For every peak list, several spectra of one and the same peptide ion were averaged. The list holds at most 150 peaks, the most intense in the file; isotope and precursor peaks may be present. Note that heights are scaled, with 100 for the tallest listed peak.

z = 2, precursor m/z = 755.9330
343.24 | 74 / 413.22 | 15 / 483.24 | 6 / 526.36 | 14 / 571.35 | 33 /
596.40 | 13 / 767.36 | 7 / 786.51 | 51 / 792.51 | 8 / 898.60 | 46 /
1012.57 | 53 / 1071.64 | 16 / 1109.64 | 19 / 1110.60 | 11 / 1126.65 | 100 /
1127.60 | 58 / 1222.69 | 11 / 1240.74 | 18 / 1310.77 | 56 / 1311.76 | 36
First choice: TVALNNITLDIPAR
Confidence: 90%
Modified residues: none | Chemical formula: C66H115N19O21 | Calculated mass: 1509.8515 Da | Share of listed intensity explained: 80% | Protein's organism: Escherichia coli | Stretches of unproven order: T1-V2, A3-L4, I7-L9, D10-I11, P12-R14
Fragment annotation:
ion	m/z
y3	343.24
y5	571.35
b6-NH3	596.40
y7-H2O	767.36
y8	898.60
y9	1012.57
y10-NH3	1109.64
y10-NH3+i	1110.60
y10	1126.65
y10+i	1127.60
y11-NH3	1222.69
y12	1310.77
y12+i	1311.76

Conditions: In terms of species, the sample is from Escherichia coli. MS/MS fragmentation: HCD. Low-resolution MS/MS; allow 0.5 m/z on fragment masses.